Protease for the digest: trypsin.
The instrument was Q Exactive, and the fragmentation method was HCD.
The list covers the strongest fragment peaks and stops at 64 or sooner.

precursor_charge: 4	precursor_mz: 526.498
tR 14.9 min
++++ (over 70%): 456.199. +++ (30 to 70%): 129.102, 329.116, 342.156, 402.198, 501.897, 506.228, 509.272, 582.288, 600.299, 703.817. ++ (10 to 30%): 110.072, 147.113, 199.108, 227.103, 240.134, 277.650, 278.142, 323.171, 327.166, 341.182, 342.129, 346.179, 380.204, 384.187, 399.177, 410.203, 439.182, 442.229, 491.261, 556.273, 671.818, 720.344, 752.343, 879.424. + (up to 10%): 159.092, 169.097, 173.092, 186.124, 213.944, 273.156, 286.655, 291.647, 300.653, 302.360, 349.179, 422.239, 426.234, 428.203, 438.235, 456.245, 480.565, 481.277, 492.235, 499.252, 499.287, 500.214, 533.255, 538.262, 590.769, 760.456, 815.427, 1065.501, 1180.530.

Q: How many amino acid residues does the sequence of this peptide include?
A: 19 residues in total.

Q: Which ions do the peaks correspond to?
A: 129.10: y1-18 | 147.11: y1 | 159.09: imm(W) | 273.16: b3 | 291.65: b6-18(2+) | 300.65: b6(2+) | 342.13: int. PED | 349.18: b7(2+) | 384.19: b4-18 | 402.20: b4 | 439.18: int. PPED | 442.23: y4-64 | 456.25: int. KEPT | 499.25: b5 | 501.90: y13(3+) | 506.23: y4 | 533.26: y9(2+) | 582.29: b6-18 | 590.77: y10(2+) | 600.30: b6 | 671.82: y12-64(2+) | 703.82: y12(2+) | 720.34: y13-64(2+) | 752.34: y13(2+) | 815.43: y8-64 | 879.42: y8 | 1065.50: y9 | 1180.53: y10

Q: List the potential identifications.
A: SGKEPTPPEDWGSTKPM[Oxidation]DK (prob. 99%)

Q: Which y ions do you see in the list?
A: y1, y4, y8, y9, y10, y12 and y13.